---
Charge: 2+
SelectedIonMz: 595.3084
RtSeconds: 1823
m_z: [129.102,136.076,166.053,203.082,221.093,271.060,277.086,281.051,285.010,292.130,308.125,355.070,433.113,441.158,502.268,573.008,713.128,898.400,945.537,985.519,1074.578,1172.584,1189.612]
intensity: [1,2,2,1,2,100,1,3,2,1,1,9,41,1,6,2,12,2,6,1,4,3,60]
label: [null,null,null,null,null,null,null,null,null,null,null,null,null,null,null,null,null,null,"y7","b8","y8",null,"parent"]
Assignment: DEKRSNVRW (90%)
Chemical formula: C50H80N18O16
Calculated monoisotopic mass: 1188.6000 Da
Error: +1.9 ppm
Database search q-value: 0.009
Protein: Luc7-like protein 3 (LUC7L3, O95232)
Location: 21-29
Protein's organism: Homo sapiens
Observed mass: 1188.602 Da
Residues whose order the peaks leave open: K3-R8

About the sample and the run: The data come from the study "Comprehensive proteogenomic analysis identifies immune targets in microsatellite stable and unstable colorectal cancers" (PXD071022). Sample species: Homo sapiens. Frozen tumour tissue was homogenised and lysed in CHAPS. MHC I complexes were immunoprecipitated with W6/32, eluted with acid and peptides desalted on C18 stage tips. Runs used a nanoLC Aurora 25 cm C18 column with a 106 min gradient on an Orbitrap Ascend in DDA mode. Sample details: material: primary tumor tissue (large intestine); clinical group: colorectal adenocarcinoma; extract: HLA class I peptides (W6/32 immunoprecipitation). No protease step here; the peptides were measured undigested. Instrument = Orbitrap Ascend.